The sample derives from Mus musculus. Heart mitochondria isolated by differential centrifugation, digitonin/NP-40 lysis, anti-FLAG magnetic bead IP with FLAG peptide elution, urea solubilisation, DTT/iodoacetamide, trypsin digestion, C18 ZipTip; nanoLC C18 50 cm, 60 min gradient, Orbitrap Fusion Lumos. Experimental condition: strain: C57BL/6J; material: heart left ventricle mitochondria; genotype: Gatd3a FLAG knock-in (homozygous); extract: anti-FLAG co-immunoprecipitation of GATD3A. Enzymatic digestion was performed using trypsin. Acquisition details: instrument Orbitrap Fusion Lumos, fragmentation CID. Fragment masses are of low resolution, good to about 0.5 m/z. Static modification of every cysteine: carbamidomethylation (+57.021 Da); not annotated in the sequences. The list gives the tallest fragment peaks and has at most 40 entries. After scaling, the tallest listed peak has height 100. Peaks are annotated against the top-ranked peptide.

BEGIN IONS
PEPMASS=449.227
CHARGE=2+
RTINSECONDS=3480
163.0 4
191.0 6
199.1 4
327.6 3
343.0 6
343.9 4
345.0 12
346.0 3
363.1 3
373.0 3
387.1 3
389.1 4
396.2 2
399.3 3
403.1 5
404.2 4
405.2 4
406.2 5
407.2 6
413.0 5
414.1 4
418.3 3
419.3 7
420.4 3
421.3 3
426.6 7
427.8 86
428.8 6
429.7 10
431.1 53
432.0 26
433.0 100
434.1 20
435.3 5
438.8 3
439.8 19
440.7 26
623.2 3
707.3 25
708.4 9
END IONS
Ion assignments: no ion series assigned
Call: no reliable match
Precursor neutral mass: 896.439 Da